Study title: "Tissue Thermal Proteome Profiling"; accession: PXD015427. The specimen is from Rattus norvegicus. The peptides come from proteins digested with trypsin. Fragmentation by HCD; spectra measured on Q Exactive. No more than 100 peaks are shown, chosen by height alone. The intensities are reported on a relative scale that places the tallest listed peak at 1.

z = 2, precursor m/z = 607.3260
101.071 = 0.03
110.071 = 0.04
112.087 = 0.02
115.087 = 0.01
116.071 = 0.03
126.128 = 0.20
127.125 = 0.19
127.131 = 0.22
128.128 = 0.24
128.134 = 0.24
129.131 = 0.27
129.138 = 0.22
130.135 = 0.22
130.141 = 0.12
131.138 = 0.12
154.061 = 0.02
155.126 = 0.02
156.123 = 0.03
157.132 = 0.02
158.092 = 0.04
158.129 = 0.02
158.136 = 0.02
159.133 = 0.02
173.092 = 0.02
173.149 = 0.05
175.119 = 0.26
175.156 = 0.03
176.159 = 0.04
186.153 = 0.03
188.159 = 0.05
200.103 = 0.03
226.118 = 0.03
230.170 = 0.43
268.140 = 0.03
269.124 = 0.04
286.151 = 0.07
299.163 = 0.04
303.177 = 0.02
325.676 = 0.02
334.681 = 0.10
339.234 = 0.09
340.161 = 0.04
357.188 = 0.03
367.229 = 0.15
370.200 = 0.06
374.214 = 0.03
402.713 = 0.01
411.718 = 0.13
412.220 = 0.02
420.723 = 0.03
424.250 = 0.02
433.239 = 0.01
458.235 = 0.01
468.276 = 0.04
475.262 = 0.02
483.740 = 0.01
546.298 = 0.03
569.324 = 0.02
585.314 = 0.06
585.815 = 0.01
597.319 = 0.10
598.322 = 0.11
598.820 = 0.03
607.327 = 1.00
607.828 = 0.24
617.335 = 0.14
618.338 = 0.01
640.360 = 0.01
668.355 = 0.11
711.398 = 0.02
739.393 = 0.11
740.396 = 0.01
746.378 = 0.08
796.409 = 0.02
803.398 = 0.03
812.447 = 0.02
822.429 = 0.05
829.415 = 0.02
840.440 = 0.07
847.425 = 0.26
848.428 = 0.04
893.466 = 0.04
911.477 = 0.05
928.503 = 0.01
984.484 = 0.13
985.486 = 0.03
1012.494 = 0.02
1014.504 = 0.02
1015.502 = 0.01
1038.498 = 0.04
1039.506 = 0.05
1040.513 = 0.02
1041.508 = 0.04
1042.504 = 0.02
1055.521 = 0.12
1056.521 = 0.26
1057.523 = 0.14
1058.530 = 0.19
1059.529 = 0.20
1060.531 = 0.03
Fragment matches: 175.119 [y1 +R], 303.177 [y2 +Q], 374.214 [y3 +A], 475.262 [y4 +T], 546.298 [y5 +A], 617.335 [y6 +A], 746.378 [y7 +E], 847.425 [y8 +T], 367.229 [b1 +[TMT6plex]-H], 468.276 [b2 +T], 597.319 [b3 +E], 668.355 [b4 +A], 334.681 [b4++], 739.393 [b5 +A], 370.200 [b5++], 840.440 [b6 +T], 420.723 [b6++], 911.477 [b7 +A], 158.092 [y1-NH3], 286.151 [y2-NH3], 357.188 [y3-NH3], 458.235 [y4-NH3], 829.415 [y8-H2O], 325.676 [b4-H2O++], 822.429 [b6-H2O], 411.718 [b6-H2O++], 893.466 [b7-H2O], 339.234 [a1], 569.324 [a3], 640.360 [a4], 711.398 [a5], 812.447 [a6], 598.322 [precursor-H2O++], 607.327 [precursor++], 173.092 [AT internal], 200.103 [AQ internal], 101.071 [imm(Q)], 110.071 [imm(H)], 112.087 [imm(R-NH3)], 230.170 [cleaved tag], 126.128 [reporter ion], 127.125 [reporter ion], 127.131 [reporter ion], 128.128 [reporter ion], 128.134 [reporter ion], 129.131 [reporter ion], 129.138 [reporter ion], 130.135 [reporter ion], 130.141 [reporter ion], 131.138 [reporter ion], 412.220 [b6-H2O++ isotope], 598.820 [precursor-H2O++ isotope], 607.828 [precursor++ isotope], 618.338 [y6 isotope], 740.396 [b5 isotope], 848.428 [y8 isotope]
ID: [TMT6plex]-HTEAATAQR (high)
Modified residues: a TMT 6/10/11-plex tag on the N-terminus; Elemental formula: C47[13C]4H85N16[15N]O17; Precursor mass error: -3.2 ppm; Share of listed intensity explained: 75%; Bonds covered: 8 of 8; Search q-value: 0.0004; Protein match: Heterogeneous nuclear ribonucleoprotein D0 (Hnrnpd, Q9JJ54); Location: 84-92; Taxon: Rattus norvegicus; Observed mass: 1212.637 Da